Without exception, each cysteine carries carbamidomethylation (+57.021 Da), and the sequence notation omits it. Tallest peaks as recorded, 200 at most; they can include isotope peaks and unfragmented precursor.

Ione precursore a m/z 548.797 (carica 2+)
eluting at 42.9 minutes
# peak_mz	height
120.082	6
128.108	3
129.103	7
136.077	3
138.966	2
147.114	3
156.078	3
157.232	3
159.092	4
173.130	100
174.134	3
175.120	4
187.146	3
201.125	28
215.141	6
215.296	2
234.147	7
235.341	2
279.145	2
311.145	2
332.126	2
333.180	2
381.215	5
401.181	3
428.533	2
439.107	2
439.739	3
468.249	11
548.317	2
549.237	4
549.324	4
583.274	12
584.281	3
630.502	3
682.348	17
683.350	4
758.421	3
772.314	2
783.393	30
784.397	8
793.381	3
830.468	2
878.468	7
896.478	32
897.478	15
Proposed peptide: SILTVDSFSK (near certain)
PTMs: none
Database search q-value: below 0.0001
Protein match: Beta-galactosidase (LOC113504558, A0A7E5WQU6)
Residues: 2611-2620
Protein's organism: Trichoplusia ni
Residues the ladder does not order: S1-I2
Fragment matches: 120.082 -> F immonium; 129.103 -> y1-H2O+; 147.114 -> y1+; 173.130 -> a2+; 174.134 -> a2+ isotope; 187.146 -> internal-LT-CO; 201.125 -> b2+; 215.141 -> internal-LT; 234.147 -> y2+; 381.215 -> y3+; 439.739 -> y8-H2O++; 468.249 -> y4+; 583.274 -> y5+; 584.281 -> y5+ isotope; 682.348 -> y6+; 683.350 -> y6+ isotope; 783.393 -> y7+; 784.397 -> y7+ isotope; 878.468 -> y8-H2O+; 896.478 -> y8+; 897.478 -> y8+ isotope

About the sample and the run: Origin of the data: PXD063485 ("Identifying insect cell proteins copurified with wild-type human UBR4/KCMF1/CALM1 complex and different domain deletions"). The origin of the sample is Trichoplusia ni. Recorded for this sample: strain: High Five cells; material: purified recombinant human UBR4/KCMF1/CALM1 complex with copurified insect proteins; extract: HisTrap affinity and size-exclusion purification. The digest was prepared with trypsin. Spectra were recorded on Orbitrap Exploris 480 using HCD fragmentation.